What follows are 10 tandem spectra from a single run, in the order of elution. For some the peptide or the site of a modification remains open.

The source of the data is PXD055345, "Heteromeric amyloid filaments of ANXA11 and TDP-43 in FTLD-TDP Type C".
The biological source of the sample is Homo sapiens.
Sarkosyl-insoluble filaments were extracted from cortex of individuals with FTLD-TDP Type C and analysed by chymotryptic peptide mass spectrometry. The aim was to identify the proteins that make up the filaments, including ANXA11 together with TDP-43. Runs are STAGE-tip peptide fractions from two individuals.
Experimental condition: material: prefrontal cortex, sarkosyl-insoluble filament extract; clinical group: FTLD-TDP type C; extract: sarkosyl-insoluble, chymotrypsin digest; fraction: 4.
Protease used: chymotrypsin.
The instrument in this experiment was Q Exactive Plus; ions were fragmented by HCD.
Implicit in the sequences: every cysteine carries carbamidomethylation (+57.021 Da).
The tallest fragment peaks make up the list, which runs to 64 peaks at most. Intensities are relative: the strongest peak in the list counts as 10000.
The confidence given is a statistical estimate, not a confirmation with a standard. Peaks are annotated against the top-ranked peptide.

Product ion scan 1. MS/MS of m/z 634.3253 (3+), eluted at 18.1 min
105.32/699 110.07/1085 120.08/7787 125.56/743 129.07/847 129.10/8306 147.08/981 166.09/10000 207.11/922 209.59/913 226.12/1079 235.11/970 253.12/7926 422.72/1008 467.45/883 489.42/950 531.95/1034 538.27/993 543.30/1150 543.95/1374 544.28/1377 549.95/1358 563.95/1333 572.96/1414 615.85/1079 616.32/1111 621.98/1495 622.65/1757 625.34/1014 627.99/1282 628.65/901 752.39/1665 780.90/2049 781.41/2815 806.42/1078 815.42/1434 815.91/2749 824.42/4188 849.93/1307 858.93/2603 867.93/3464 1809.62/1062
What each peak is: 166.09 [y1 +F], 253.12 [y2 +S], 615.85 [b12^2], 752.39 [b15^2 +ASD], 780.90 [b16^2 +G], 824.42 [b17^2 +S], 867.93 [b18^2 +S], 235.11 [y2-H2O], 226.12 [b2-NH3], 815.42 [b17-H2O^2], 815.91 [b17-NH3^2], 858.93 [b18-H2O^2], 627.99 [parent-H2O^3], 120.08 [imm F], 781.41 [b16^2+i]
Potential peptides: {"KNTKKMGVGKASASDGSSF with an M+1 precursor": "90%"}

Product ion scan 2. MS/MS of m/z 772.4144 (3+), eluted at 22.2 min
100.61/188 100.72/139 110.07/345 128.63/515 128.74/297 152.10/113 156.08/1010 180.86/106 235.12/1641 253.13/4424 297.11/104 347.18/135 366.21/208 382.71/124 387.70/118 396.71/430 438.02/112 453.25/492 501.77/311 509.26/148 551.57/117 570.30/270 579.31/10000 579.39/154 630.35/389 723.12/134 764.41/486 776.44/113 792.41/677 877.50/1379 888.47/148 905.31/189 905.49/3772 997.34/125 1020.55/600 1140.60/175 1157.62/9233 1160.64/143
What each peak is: no ion series assigned
Potential peptides: none found

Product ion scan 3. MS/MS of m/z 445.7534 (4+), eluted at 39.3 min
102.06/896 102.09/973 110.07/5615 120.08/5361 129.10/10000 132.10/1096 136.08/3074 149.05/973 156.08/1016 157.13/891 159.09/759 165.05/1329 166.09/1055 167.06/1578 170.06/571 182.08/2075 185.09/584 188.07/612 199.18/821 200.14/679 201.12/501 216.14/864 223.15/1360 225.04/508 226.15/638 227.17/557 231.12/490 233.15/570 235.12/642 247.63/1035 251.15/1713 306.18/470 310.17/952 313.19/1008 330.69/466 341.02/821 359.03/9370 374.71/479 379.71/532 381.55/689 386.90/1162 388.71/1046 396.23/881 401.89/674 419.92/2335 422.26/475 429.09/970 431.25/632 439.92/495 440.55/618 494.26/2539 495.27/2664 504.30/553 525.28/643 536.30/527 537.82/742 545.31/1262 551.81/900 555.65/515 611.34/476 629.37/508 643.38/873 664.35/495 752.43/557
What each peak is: 182.08 [y1 +Y], 310.17 [y2 +K], 494.26 [y4 +PS], 247.63 [y4^2], 251.15 [b2 +HL], 545.31 [b10^2], 396.23 [b11^3 +P], 643.38 [b12^2 +V], 330.69 [b6-H2O^2], 536.30 [b10-H2O^2], 223.15 [a2], 313.19 [int(PSK)], 102.06 [imm E], 110.07 [imm H], 136.08 [imm Y]
Potential peptides: {"HLLGKEGPRTPVPSKY with an M+1 precursor": "90%"}

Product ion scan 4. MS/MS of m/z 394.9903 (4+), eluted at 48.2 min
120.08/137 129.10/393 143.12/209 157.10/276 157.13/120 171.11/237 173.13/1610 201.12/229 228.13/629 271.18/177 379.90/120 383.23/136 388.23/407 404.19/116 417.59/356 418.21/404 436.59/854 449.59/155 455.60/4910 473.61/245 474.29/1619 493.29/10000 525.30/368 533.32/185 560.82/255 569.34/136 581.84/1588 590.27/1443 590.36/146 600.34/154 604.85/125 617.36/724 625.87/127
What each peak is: 600.34 [y6], 590.36 [y11^2], 625.87 [y12^2 +A], 417.59 [y12^3], 474.29 [y14^3 +GL], 493.29 [y15^3 +G], 157.10 [b2 +VG], 271.18 [y2-NH3], 533.32 [y10-NH3^2], 581.84 [y11-NH3^2], 617.36 [y12-NH3^2], 129.10 [a2], 143.12 [int(GL-CO)], 171.11 [int(GL)], 228.13 [int(GGL)]
Potential peptides: {"VGGLAPGRRLGPGTRL": "85%"}

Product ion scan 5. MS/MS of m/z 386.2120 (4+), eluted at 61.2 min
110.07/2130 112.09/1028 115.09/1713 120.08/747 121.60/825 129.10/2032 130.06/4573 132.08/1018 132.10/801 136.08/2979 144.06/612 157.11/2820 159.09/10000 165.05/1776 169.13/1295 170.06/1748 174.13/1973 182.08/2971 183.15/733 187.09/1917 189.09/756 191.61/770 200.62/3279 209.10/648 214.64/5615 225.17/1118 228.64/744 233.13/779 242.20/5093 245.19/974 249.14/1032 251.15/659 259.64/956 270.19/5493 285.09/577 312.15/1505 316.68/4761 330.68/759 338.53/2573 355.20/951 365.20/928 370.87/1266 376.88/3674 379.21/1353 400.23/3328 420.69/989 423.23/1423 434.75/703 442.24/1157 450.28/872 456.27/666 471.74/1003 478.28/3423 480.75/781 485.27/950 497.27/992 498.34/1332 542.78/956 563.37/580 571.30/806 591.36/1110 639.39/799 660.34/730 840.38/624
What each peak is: 132.10 [y1 +L], 245.19 [y2 +L], 639.39 [y5 +KEH], 434.75 [y7^2 +TQ], 485.27 [y8^2 +T], 542.78 [y9^2 +D], 270.19 [b2 +RI], 456.27 [b3 +W], 228.64 [b3^2], 571.30 [b4 +D], 242.20 [a2], 110.07 [imm H], 112.09 [imm R-NH3], 159.09 [imm W]
Potential peptides: {"RIWDTTQKEHLL with an M+2 precursor": "90%"}

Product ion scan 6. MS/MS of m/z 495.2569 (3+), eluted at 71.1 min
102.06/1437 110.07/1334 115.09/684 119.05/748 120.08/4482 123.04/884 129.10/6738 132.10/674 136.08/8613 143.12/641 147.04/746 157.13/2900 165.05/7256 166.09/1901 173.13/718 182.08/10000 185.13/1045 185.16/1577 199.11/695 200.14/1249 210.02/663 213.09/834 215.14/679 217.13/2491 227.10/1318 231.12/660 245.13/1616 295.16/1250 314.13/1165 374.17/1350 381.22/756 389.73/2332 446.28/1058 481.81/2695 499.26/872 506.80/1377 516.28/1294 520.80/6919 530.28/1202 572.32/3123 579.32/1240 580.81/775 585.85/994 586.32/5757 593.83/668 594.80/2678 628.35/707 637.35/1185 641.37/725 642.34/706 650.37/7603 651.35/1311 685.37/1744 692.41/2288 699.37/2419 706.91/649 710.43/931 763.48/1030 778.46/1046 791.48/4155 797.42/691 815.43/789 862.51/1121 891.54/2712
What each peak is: 182.08 [y1 +Y], 295.16 [y2 +L], 499.26 [b4], 815.43 [b7 +KTS], 530.28 [b9^2 +PF], 594.80 [b10^2 +E], 797.42 [b7-H2O], 642.34 [b11-H2O^2], 200.14 [a2], 374.17 [int(PFE)], 102.06 [imm E], 120.08 [imm F], 136.08 [imm Y]
Potential peptides: {"LNRDKTSPFELY with an M+1 precursor": "90%"}

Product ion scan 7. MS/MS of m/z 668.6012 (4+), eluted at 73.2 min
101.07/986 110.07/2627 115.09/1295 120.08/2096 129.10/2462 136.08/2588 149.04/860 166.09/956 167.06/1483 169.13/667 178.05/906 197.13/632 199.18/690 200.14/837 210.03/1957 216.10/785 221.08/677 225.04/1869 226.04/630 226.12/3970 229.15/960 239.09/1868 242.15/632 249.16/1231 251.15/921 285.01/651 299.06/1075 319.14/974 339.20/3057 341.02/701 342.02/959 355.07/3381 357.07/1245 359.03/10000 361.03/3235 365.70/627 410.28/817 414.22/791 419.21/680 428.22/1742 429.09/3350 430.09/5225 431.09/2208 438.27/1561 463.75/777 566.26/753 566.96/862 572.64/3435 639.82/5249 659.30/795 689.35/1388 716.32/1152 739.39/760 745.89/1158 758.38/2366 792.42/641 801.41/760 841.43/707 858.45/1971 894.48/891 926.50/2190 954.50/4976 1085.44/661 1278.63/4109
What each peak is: 166.09 [y1 +F], 1278.63 [y10], 639.82 [y10^2], 689.35 [y11^2 +V], 745.89 [y12^2 +L], 858.45 [y14^2 +PQ], 572.64 [y14^3], 216.10 [b2 +SQ], 758.38 [b7], 428.22 [b8^2 +P], 954.50 [b9 +V], 801.41 [y13-NH3^2], 419.21 [b8-H2O^2], 926.50 [a9], 339.20 [int(PQL)], 438.27 [int(VPQL)], 101.07 [imm Q], 120.08 [imm F]
Potential peptides: {"SQEGRSLPVPQLVPETEDEKKRF with an M+2 precursor": "90%"}

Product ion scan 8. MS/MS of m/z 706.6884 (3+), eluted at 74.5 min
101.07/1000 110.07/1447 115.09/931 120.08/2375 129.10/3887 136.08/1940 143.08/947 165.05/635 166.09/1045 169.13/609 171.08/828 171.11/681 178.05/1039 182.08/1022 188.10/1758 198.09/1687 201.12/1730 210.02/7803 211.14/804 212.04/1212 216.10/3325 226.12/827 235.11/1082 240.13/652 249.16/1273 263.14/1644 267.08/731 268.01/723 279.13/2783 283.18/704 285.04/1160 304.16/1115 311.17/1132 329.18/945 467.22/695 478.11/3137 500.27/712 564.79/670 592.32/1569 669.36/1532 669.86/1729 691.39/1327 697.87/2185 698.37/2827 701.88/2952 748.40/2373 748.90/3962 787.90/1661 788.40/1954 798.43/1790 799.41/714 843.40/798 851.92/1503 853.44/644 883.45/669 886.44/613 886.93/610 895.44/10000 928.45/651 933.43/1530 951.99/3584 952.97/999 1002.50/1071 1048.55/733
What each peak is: 592.32 [y5], 933.43 [y8 +PED], 467.22 [y8^2], 701.88 [y12^2], 787.90 [y14^2 +GD], 851.92 [y15^2 +Q], 895.44 [y16^2 +S], 951.99 [y17^2 +I], 1002.50 [y18^2 +T], 216.10 [b2 +NT], 329.18 [b3 +I], 886.44 [y16-H2O^2], 886.93 [y16-NH3^2], 198.09 [b2-H2O], 311.17 [b3-H2O], 188.10 [a2], 101.07 [imm Q], 120.08 [imm F], 788.40 [y14^2+i]
Potential peptides: {"NTISQGDVRLTPEDFARAQ": "90%"}

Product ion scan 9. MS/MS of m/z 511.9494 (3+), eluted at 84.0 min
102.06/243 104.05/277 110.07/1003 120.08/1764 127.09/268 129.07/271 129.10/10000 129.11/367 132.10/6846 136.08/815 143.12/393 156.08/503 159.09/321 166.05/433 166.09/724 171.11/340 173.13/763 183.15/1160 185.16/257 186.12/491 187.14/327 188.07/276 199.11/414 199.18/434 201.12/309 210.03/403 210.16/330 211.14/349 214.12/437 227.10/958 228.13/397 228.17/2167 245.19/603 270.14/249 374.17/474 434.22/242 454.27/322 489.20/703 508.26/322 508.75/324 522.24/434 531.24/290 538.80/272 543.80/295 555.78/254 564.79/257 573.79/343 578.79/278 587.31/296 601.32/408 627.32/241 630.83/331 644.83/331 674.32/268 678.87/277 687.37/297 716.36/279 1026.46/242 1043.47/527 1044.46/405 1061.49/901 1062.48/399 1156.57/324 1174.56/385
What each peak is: 132.10 [y1 +L], 245.19 [y2 +I], 228.17 [b2 +KV], 454.27 [b4 +PE], 716.36 [b6 +FD], 508.26 [b9^2 +GKN], 601.32 [b11^2 +VS], 644.83 [b12^2 +S], 210.16 [b2-H2O], 211.14 [b2-NH3], 374.17 [int(PEF)], 489.20 [int(PEFD)], 674.32 [int(PEFDGK)], 102.06 [imm E], 120.08 [imm F]
Potential peptides: {"KVPEFDGKNVSSIL with an M+1 precursor": "99%"}

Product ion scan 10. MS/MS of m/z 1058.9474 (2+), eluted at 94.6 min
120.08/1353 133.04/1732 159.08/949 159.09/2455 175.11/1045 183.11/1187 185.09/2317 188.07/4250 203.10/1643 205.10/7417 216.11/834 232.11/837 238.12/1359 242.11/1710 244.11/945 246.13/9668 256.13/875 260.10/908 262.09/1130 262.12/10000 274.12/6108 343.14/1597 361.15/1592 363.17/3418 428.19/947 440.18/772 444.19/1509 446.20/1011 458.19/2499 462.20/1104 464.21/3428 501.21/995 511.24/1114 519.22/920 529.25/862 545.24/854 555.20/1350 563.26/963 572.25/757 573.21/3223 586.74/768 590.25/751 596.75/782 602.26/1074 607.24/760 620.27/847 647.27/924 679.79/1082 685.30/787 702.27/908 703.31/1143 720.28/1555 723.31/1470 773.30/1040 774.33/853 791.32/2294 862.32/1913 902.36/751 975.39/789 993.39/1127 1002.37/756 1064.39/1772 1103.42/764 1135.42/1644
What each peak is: 205.10 [y1 +W], 262.12 [y2 +G], 363.17 [y3 +T], 464.21 [y4 +T], 723.31 [y6 +CV], 274.12 [b2 +CL], 529.25 [b5 +PSA], 993.39 [b9], 244.11 [y2-H2O], 446.20 [y4-H2O], 511.24 [b5-H2O], 975.39 [b9-H2O], 133.04 [a1], 246.13 [a2], 159.08 [int(SA)], 175.11 [int(TT-CO)], 185.09 [int(PS)], 203.10 [int(TT)], 238.12 [int(PSA-H2O)], 256.13 [int(PSA)], 262.09 [int(TC)], 343.14 [int(TCV-H2O)], 361.15 [int(TCV)], 458.19 [int(PSASD)], 462.20 [int(TTCV)], 573.21 [int(PSASDD)], 120.08 [imm F], 159.09 [imm W]
Potential peptides: {"CLPSASDDFAAGTTCVTTGW": "90%"}